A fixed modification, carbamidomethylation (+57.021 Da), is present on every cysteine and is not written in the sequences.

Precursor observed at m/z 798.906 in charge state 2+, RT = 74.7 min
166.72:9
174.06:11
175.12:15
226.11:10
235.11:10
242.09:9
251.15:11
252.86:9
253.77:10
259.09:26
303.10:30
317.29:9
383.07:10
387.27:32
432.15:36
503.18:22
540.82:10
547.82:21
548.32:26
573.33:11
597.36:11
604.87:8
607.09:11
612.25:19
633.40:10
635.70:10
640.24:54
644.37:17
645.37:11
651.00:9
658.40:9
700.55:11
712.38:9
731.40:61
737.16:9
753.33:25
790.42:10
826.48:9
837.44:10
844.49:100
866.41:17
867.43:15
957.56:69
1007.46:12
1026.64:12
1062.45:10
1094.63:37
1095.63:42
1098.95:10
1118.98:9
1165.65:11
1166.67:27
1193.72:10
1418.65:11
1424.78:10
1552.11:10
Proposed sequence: (+42.01)-MEEAHLLSAADVLR
Confidence: 99%
Formula: C68H113N19O23S; Monoisotopic mass: 1595.7977 Da; Matched intensity: 66%; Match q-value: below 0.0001
Fragment matches:
| m/z | ion |
|---|---|
| 174.06 | b1+ |
| 175.12 | y1+ |
| 251.15 | int(HL) |
| 259.09 | int(EE) |
| 303.10 | b2+ |
| 387.27 | y3+ |
| 432.15 | b3+ |
| 503.18 | b4+ |
| 547.82 | y10++ |
| 548.32 | y10++ 13C |
| 573.33 | y5+ |
| 640.24 | b5+ |
| 644.37 | y6+ |
| 712.38 | y13++ |
| 731.40 | y7+ |
| 753.33 | b6+ |
| 826.48 | y8-H2O+ |
| 844.49 | y8+ |
| 866.41 | b7+ |
| 957.56 | y9+ |
| 1094.63 | y10+ |
| 1095.63 | y10+ 13C |
| 1165.65 | y11+ |

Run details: Species of origin: Mus musculus. Experimental condition: strain: CD-1 IGS. Digestion was done with trypsin. Spectra were acquired on Orbitrap Fusion.